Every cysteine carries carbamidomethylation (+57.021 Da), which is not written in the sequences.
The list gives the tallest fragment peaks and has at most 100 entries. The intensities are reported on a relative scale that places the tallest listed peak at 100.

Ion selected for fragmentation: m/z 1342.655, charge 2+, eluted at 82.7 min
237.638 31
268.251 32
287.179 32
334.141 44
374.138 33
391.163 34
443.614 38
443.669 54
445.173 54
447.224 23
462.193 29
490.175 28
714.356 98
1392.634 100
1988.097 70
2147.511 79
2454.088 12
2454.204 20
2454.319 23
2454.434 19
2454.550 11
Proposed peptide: QDFALADIFASLPEYSTTPANEQR
Posterior probability: 0.60
Identified fragments:
m/z 334.141: DFA internal
m/z 374.138: b3-NH3
m/z 391.163: b3
m/z 445.173: b4-NH3
m/z 447.224: DFAL internal
m/z 462.193: b4
m/z 714.356: y6
m/z 1392.634: y12

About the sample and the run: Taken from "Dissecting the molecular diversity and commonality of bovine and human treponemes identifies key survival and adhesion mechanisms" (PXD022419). Sample details: material: cell pellet. Digestion enzyme: trypsin. Run on Q Exactive.